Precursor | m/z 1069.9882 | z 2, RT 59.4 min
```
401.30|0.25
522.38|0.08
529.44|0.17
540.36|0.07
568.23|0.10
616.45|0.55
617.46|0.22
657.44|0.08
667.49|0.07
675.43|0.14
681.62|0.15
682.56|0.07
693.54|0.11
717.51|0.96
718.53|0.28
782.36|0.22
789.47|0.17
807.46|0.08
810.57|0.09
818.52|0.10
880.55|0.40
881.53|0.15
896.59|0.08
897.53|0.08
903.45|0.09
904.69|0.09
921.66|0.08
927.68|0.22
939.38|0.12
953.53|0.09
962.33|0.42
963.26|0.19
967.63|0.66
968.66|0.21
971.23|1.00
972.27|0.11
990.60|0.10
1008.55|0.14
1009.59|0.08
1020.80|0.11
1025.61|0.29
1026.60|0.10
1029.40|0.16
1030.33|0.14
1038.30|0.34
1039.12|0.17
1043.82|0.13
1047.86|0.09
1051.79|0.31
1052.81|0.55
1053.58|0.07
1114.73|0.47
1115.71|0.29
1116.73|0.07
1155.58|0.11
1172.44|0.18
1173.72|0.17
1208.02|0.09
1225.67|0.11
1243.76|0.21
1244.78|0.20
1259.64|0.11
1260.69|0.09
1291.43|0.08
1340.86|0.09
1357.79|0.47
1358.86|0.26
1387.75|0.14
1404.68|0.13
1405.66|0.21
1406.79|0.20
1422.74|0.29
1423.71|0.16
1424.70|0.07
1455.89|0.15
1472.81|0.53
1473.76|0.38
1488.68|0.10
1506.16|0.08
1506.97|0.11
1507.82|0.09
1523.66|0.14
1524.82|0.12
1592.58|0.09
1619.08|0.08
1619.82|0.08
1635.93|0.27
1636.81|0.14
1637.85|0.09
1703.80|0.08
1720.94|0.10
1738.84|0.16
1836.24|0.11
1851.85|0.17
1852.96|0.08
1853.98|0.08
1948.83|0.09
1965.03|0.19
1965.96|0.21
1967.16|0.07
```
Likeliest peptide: VVSW[Dioxidation]YDNEM[Oxidation]SYTSQLIR, 90%
Calculated monoisotopic mass: 2137.9626 Da; Error: -0.4 ppm; Matched intensity: 68%; Backbone bonds with an ion: 16 of 16; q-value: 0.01; Protein: Glyceraldehyde-3-phosphate dehydrogenase (gapA, Q181T9); Position in protein: 309-325; Precursor neutral mass: 2137.962 Da; Order not shown by the fragments: none
Assignments: 401.30 -> y(3); 529.44 -> y(4); 616.45 -> y(5); 617.46 -> y(5) iso1; 667.49 -> b(5); 717.51 -> y(6); 718.53 -> y(6) iso1; 782.36 -> b(6); 818.52 -> y(13)++; 880.55 -> y(7); 881.53 -> y(7) iso1; 896.59 -> b(7); 927.68 -> y(14)++; 962.33 -> y(15)-H2O++; 967.63 -> y(8); 968.66 -> y(8) iso1; 971.23 -> y(15)++; 1008.55 -> b(8)-NH3; 1009.59 -> b(8)-NH3 iso1; 1020.80 -> y(16)++; 1025.61 -> b(8); 1026.60 -> b(8) iso1; 1114.73 -> y(9); 1115.71 -> y(9) iso1; 1155.58 -> b(9)-NH3; 1172.44 -> b(9); 1225.67 -> y(10)-H2O; 1243.76 -> y(10); 1244.78 -> y(10) iso1; 1259.64 -> b(10); 1260.69 -> b(10) iso1; 1357.79 -> y(11); 1358.86 -> y(11) iso1; 1404.68 -> b(11)-H2O; 1405.66 -> b(11)-NH3; 1406.79 -> b(11)-NH3 iso1; 1422.74 -> b(11); 1423.71 -> b(11) iso1; 1472.81 -> y(12); 1473.76 -> y(12) iso1; 1523.66 -> b(12); 1524.82 -> b(12) iso1; 1619.08 -> y(13)-NH3; 1635.93 -> y(13); 1636.81 -> y(13) iso1; 1720.94 -> b(14)-H2O; 1738.84 -> b(14); 1851.85 -> b(15); 1852.96 -> b(15) iso1; 1965.03 -> b(16); 1965.96 -> b(16) iso1

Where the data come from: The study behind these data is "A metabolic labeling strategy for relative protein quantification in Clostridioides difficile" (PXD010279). Origin (species): Clostridioides difficile 630. The sample: strain: 630Δerm; material: cells; extract: cytosolic protein fraction; medium: brain heart infusion (BHI) complex medium; time: late exponential phase; internal standard: 15N-labelled cells grown on 15N-CDCM. Proteins were digested with trypsin. The instrument in this experiment was LTQ Orbitrap Velos; ions were fragmented by CID. MS2 resolution: low (0.5 m/z tolerance).